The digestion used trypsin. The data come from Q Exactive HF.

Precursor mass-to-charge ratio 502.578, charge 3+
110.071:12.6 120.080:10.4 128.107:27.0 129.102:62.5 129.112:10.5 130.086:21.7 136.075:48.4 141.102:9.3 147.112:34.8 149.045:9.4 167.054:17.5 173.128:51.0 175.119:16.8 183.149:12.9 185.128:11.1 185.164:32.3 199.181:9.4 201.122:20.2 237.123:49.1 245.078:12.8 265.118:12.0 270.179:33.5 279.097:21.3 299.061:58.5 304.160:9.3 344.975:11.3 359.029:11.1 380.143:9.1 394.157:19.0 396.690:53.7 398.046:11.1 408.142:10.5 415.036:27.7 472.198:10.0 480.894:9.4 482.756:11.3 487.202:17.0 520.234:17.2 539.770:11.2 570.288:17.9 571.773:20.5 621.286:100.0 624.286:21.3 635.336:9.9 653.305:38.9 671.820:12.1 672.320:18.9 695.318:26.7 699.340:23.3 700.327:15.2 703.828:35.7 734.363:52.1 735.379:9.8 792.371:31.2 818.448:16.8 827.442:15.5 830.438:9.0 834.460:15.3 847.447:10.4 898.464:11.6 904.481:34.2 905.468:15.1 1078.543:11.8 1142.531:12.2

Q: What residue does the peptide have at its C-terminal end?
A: The residue is lysine (K).

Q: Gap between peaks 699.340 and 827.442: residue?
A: Delta = 128.102; match: lysine (K) (residue mass 128.095).

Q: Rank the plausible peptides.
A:
1. VTYDEAKEYM(+15.99)LK, 99%

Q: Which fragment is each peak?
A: 129.10 -> y1-H2O; 173.13 -> a2; 136.08 -> imm(Y); 653.31 -> y10++; 703.83 -> y11++; 147.11 -> y1; 695.32 -> y11-NH3++; 699.34 -> y5; 130.09 -> y1-NH3; 571.77 -> y9++; 201.12 -> b2; 570.29 -> y4; 827.44 -> y6; 1142.53 -> y9; 1078.54 -> y9-CH4SO; 898.46 -> y7; 539.77 -> y9-CH4SO++; 408.14 -> internal YDE; 635.34 -> y5-CH4SO; 380.14 -> internal TYD